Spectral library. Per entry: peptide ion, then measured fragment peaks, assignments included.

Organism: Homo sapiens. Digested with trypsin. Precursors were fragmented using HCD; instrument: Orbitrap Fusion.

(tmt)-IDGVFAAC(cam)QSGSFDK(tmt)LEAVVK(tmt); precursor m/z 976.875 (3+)
    (120.080 10) (immonium F)
    (226.259 13)
    (230.170 100) (cleaved tag)
    (248.180 8)
    (315.258 17) (a1)
    (343.254 16) (b1)
    (376.275 36) (y1)
    (458.280 41) (b2)
    (475.344 24) (y2)
    (515.302 18) (b3)
    (574.413 12) (y3)
    (586.373 19) (a4)
    (614.369 28) (b4)
    (622.919 34) (y7^2)
    (645.450 17) (y4)
    (761.437 24) (b5)
    (774.492 13) (y5)
    (825.993 6) (y11^2)
    (832.477 23) (b6)
    (869.518 8) (y12^2)
    (887.576 12) (y6)
    (903.514 16) (b7)
    (971.535 9)
    (1021.527 6) (b15^2)
    (1063.542 8) (b8)
    (1084.583 6) (y16^2)
    (1087.704 6)
    (1088.702 6)
    (1142.594 6) (b17^2)
    (1143.085 11)
    (1158.132 9) (y17^2)
    (1178.612 8)
    (1191.602 6) (b9)
    (1236.175 7) (y19^2)
    (1244.832 6) (y7)
    (1378.731 7)
    (1386.245 13)
    (1386.740 24)
    (1684.789 10) (b14)
    (1685.782 12) (b14 isotope)
Certainty: 99%

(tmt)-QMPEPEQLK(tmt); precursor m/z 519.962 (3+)
    (120.081 9)
    (173.150 5)
    (175.119 5)
    (176.159 4)
    (197.128 6)
    (199.107 32) (internal-PE-CO)
    (226.258 11)
    (227.102 41) (internal-PE)
    (230.170 41) (cleaved tag)
    (231.142 5)
    (240.098 4)
    (244.127 4)
    (248.181 8)
    (300.207 7)
    (330.232 11) (a1)
    (355.162 11) (internal-PEQ)
    (357.227 4)
    (358.228 87) (b1)
    (375.274 3)
    (376.275 80) (y1)
    (414.250 4)
    (461.276 16) (a2)
    (488.267 5)
    (488.791 4)
    (489.268 100) (b2)
    (489.360 56) (y2)
    (492.318 3)
    (586.326 6) (b3)
    (599.403 5)
    (600.391 20) (y3-NH3)
    (617.420 36) (y3)
    (687.366 29) (a4)
    (711.419 3)
    (714.359 3)
    (715.363 66) (b4)
    (728.457 10)
    (729.443 5)
    (746.461 17) (y4)
    (843.513 10) (y5)
    (941.460 7) (b6)
Certainty: 99%